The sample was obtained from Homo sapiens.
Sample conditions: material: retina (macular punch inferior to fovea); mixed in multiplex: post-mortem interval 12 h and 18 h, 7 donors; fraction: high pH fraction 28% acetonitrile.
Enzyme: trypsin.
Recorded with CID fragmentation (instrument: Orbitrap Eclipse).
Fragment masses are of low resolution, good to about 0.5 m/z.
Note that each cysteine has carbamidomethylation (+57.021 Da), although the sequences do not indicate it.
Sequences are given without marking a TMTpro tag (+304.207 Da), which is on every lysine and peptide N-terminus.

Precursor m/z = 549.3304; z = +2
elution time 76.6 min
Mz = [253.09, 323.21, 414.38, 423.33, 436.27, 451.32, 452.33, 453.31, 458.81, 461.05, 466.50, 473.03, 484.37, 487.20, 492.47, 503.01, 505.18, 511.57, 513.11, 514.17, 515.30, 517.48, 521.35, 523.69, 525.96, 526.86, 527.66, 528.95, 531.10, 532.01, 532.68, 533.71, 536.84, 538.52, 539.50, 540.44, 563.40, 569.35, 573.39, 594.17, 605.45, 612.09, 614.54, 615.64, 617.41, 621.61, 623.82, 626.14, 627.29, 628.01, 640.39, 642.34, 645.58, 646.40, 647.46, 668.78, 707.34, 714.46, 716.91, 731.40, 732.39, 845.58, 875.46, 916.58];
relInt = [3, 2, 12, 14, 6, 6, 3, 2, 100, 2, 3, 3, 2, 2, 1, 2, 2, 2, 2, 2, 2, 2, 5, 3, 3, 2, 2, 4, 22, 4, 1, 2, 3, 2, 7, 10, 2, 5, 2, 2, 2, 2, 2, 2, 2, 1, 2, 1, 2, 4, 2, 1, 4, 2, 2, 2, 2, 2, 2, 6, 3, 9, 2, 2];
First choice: VAGISLAY
Estimated probability: 80%
Alternatives: other, 20%
What each peak is:
y2 +AY	253.09
b4	645.58
b6 +SL	845.58
b3-H2O	514.17
prec-H2O++	540.44
b4 isotope	646.40